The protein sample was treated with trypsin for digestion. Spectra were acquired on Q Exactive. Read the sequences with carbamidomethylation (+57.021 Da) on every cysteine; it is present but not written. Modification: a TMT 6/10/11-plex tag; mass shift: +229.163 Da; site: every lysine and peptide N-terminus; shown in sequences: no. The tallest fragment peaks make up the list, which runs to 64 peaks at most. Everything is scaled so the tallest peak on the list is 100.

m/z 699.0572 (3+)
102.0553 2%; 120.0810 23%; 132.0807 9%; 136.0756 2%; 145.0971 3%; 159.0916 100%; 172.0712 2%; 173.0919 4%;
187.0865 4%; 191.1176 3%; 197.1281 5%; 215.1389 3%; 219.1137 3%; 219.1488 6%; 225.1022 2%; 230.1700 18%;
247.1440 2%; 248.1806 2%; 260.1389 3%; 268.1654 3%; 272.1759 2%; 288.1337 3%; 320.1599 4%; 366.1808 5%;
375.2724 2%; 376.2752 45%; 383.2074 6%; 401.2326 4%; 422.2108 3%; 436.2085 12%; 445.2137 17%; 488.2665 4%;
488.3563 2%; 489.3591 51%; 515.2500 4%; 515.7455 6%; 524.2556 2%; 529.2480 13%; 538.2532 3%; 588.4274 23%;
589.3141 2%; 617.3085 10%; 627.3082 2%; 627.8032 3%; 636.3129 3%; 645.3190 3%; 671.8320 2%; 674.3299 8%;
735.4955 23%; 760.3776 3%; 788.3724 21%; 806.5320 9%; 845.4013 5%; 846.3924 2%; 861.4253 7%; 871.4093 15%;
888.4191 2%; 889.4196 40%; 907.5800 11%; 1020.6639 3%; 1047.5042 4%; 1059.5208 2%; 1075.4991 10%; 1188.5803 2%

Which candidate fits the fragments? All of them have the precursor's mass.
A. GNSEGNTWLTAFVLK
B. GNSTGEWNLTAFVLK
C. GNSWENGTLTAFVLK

A: GNSEGNTWLTAFVLK. Tally of matched b and y ions: 15 for A, 12 for B and 11 for C.

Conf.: firm, 99%
Peak labels:
159.0916 → immonium W
489.3591 → y2
376.2752 → y1
889.4196 → b7
120.0810 → immonium F
735.4955 → y4
588.4274 → y3
788.3724 → b6
230.1700 → whole tag
871.4093 → b7-H2O
907.5800 → y6
617.3085 → b4
1075.4991 → b8
806.5320 → y5
674.3299 → b5
861.4253 → a7
219.1488 → int(FV-CO)
197.1281 → int(LT-H2O)
173.0919 → int(TA)
320.1599 → int(TAF)
488.2665 → b3
1047.5042 → a8
401.2326 → b2
260.1389 → int(TW-CO)
219.1137 → int(AF)
288.1337 → int(TW)
145.0971 → int(TA-CO)
1020.6639 → y7
191.1176 → int(AF-CO)
760.3776 → a6
215.1389 → int(LT)
1188.5803 → b9
102.0553 → immonium E
247.1440 → int(FV)
589.3141 → a4
172.0712 → int(GN)